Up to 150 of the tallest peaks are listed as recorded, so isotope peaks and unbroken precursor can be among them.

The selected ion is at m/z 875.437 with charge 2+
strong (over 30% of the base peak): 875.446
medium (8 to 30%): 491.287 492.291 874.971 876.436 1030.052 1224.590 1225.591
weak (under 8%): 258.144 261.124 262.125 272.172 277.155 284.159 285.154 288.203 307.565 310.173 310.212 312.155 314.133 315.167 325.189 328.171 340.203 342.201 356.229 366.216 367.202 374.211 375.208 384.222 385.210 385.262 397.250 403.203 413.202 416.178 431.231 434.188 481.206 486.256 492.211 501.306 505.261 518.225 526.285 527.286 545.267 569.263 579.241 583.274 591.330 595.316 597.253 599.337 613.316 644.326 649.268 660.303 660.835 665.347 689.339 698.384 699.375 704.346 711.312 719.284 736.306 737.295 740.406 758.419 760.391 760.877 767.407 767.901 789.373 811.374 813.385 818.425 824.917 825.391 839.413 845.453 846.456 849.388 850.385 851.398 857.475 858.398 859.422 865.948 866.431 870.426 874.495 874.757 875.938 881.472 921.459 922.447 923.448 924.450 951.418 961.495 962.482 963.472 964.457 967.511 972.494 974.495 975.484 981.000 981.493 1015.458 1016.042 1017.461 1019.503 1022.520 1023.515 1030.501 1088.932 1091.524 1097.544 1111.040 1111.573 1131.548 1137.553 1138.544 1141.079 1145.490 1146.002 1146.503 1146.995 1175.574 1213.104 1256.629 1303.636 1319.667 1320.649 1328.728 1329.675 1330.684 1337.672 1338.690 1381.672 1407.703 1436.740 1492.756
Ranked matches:
1) TDPVISYEFPTDLPR [very strong, 99%]
Mods: none
Molecular formula: C80H120N18O26
Monoisotopic mass: 1748.8621 Da
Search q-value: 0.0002
Source protein: Antibiotic biosynthesis protein (MXAN_3488, Q1D6P0)
Species: Myxococcus xanthus
Precursor neutral mass: 1748.859 Da
Peaks accounted for: [(272.172, "y2"), (310.212, "internal PVI"), (312.155, "internal DPV"), (314.133, "b3"), (385.210, "a4"), (385.262, "y3"), (413.202, "b4"), (526.285, "b5"), (527.286, "b5 iso1"), (595.316, "b6-H2O"), (613.316, "b6"), (660.835, "y11-NH3^2"), (698.384, "y6"), (767.407, "y13^2"), (824.917, "y14^2"), (845.453, "y7"), (846.456, "y7 iso1"), (866.431, "precursor-H2O^2"), (974.495, "y8"), (1131.548, "b10-H2O"), (1137.553, "y9"), (1224.590, "y10"), (1225.591, "y10 iso1"), (1319.667, "y11-H2O"), (1320.649, "y11-NH3"), (1337.672, "y11"), (1436.740, "y12")]

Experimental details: Origin (species): Myxococcus xanthus DK 1622. The digestion used trypsin. Data were collected with HCD fragmentation on Orbitrap Exploris 480.